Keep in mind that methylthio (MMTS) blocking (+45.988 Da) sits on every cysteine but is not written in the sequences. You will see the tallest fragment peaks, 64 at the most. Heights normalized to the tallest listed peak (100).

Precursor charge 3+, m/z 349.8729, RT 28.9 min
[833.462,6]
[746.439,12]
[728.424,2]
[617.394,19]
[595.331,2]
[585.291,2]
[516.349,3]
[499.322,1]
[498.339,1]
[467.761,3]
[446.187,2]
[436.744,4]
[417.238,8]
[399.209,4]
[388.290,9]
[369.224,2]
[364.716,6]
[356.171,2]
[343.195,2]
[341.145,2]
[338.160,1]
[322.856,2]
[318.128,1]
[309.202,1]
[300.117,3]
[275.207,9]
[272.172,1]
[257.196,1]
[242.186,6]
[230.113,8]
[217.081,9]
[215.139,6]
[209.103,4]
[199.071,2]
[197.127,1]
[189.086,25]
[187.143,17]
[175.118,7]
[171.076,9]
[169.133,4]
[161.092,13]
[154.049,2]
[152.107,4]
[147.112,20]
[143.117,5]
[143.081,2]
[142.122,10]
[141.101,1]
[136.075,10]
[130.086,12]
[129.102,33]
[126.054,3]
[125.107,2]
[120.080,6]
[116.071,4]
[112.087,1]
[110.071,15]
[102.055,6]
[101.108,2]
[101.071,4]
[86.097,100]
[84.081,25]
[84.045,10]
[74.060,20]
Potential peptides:
1. LTSETQLKK - 0.99
Modifications: none | Formula: C45H82N12O16 | Calculated mass: 1046.5972 Da | Matched intensity: 80% | Bond coverage: 8 of 8 | Protein: Importin subunit beta-1 (KAP95, Q06142) | Taxon: Saccharomyces cerevisiae | Residues the ladder does not order: none
What each peak is: y1 (147.112), y1++ (74.060), y2 (275.207), y3 (388.290), y4 (516.349), y5 (617.394), y5++ (309.202), y6 (746.439), y7 (833.462), y7++ (417.238), y8++ (467.761), b2 (215.139), y1-H2O (129.102), y1-NH3 (130.086), y2-H2O (257.196), y4-H2O (498.339), y4-NH3 (499.322), y6-H2O (728.424), y6-H2O++ (364.716), b2-H2O (197.127), a2 (187.143), int(TS-CO) (161.092), int(TS-H2O) (171.076), int(TS) (189.086), int(SE-H2O) (199.071), int(SE) (217.081), int(TQ) (230.113), int(LK) (242.186), int(TSE-H2O) (300.117), int(TSE) (318.128), int(TQL) (343.195), int(SETQ) (446.187), immonium E-H2O (84.045), immonium K-NH3 (84.081), immonium L/I (86.097), immonium Q (101.071), immonium K (101.108), immonium E (102.055)

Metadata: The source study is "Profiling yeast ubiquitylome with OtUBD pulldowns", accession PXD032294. Sample origin: Saccharomyces cerevisiae. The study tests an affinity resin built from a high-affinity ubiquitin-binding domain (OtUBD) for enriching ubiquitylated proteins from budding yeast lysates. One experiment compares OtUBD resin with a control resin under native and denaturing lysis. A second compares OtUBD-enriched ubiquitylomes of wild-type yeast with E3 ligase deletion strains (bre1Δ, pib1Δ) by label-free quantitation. The sample: material: whole cell lysate, affinity pulldown eluate; medium: YPD; time: mid-exponential phase. Digestion was done with trypsin. The measurements were made on Q Exactive.